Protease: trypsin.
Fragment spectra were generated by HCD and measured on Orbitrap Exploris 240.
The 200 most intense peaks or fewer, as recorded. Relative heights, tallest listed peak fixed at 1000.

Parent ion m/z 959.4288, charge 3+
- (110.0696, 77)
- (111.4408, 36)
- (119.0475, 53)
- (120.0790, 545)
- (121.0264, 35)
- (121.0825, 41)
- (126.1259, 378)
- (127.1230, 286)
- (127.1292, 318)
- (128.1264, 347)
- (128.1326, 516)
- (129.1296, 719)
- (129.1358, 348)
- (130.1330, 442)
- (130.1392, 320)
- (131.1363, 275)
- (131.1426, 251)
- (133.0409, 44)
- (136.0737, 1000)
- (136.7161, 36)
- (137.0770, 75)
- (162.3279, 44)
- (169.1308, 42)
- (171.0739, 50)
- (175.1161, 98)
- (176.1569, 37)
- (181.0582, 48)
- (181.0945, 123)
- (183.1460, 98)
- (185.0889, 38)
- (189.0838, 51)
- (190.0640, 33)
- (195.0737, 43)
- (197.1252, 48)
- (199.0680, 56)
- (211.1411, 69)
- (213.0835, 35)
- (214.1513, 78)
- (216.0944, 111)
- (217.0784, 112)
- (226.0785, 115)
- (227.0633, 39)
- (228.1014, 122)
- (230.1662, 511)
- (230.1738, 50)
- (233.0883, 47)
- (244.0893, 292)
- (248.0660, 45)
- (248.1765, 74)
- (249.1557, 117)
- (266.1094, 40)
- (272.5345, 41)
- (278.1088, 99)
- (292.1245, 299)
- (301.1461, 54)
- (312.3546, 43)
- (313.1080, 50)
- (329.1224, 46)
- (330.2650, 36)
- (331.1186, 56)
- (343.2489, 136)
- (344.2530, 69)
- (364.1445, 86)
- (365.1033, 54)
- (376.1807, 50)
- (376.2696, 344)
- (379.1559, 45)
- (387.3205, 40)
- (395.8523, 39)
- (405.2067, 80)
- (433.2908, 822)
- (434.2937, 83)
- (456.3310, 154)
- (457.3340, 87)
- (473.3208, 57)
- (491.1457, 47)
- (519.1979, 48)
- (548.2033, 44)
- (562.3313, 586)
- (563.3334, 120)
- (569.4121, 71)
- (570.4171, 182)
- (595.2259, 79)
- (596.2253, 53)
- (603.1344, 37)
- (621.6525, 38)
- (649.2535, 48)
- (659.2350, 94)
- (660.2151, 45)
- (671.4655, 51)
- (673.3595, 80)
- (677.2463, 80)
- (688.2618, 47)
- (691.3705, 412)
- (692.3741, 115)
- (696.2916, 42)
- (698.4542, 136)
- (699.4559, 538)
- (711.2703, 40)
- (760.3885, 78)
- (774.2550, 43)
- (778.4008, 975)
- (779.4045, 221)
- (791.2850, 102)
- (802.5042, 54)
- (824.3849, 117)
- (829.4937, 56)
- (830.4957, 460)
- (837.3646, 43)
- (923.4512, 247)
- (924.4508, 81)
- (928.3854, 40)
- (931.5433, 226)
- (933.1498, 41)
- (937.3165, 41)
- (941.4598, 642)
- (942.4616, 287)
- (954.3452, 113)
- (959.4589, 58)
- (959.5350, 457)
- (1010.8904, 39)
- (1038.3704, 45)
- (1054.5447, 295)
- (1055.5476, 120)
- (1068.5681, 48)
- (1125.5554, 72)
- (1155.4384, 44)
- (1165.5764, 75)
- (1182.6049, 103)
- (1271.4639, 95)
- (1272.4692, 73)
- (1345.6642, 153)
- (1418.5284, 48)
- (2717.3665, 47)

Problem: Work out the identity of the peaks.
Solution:
imm F	120.0790
imm F isotope	121.0825
reporter	126.1259
reporter	127.1230
reporter	127.1292
reporter	128.1264
reporter	128.1326
reporter	129.1296
reporter	129.1358
reporter	130.1330
reporter	130.1392
reporter	131.1363
reporter	131.1426
imm C(cam)	133.0409
imm Y	136.0737
imm Y isotope	137.0770
internal-ES-CO	189.0838
internal-ES-H2O	199.0680
a2	216.0944
internal-ES	217.0784
b2-H2O	226.0785
b2-NH3	227.0633
intact tag	230.1662
b2	244.0893
internal-SC[Carbamidomethyl]	248.0660
internal-NY	278.1088
internal-YQ	292.1245
internal-SVN	301.1461
b3-H2O	313.1080
b3	331.1186
internal-TDF	364.1445
internal-DFI	376.1807
y1	376.2696
internal-NYT	379.1559
internal-IYQ	405.2067
y2	433.2908
y2 isotope	434.2937
b4	491.1457
y3	562.3313
y3 isotope	563.3334
a6	649.2535
b6-H2O	659.2350
b6-NH3	660.2151
y4-H2O	673.3595
b6	677.2463
y4	691.3705
y4 isotope	692.3741
y5-H2O	760.3885
b7-NH3	774.2550
y5	778.4008
y5 isotope	779.4045
b7	791.2850
y6-H2O	923.4512
y6-H2O isotope	924.4508
b8-NH3	937.3165
y6	941.4598
y6 isotope	942.4616
b8	954.3452
b9-NH3	1038.3704
y7	1054.5447
y7 isotope	1055.5476
y8-NH3	1165.5764
y8	1182.6049
b11	1271.4639
b11 isotope	1272.4692
y9	1345.6642
b12	1418.5284

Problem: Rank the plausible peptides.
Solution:
1. NESC[Carbamidomethyl]SVNYTTDFIYQLYSEEGK[TMT6plex], 99%

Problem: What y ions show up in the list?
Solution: y1, y2, y3, y4, y5, y6, y7, y8 and y9.

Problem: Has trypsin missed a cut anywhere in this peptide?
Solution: No.